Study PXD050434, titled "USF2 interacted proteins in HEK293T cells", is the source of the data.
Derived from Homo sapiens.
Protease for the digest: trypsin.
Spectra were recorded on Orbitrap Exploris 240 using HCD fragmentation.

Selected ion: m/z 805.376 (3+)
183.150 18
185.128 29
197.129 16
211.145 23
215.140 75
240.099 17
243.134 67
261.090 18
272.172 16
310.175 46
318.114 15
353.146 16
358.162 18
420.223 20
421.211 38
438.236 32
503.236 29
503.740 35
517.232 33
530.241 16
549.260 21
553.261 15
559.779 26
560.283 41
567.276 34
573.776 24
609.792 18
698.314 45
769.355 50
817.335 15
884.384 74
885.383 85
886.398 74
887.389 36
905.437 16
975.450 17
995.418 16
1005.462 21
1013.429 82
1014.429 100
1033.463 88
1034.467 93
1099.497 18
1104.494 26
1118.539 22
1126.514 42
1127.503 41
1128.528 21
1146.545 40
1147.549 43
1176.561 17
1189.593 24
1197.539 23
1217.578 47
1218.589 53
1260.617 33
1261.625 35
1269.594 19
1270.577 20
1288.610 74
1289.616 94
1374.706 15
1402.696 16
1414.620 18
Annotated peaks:
ion	m/z
int(LA)	185.128
a2	215.140
b2	243.134
int(ME)	261.090
y2	310.175
int(DAM)	318.114
int(LED)	358.162
y3-H2O	420.223
y3-NH3	421.211
y3	438.236
b8++	517.232
y4-H2O	549.260
y4	567.276
b9++	573.776
y5	698.314
y6	769.355
y7	884.384
b7	886.398
y8-H2O	995.418
a8	1005.462
y8	1013.429
y8 isotope	1014.429
b8	1033.463
b8 isotope	1034.467
y9	1126.514
b9-H2O	1128.528
b9	1146.545
b9 isotope	1147.549
y10	1197.539
b10	1217.578
b10 isotope	1218.589
a11	1260.617
a11 isotope	1261.625
b11	1288.610
b11 isotope	1289.616
Best match: LEEENRDFLAALEDAMEQYK - firm
Modified residues: none
Chemical formula: C104H160N26O38S
Monoisotopic mass: 2413.1108 Da
Intensity explained: 70%
From protein: Kinesin-like protein KIF7 (KIF7, Q2M1P5)
Taxon: Homo sapiens
Neutral mass: 2413.106 Da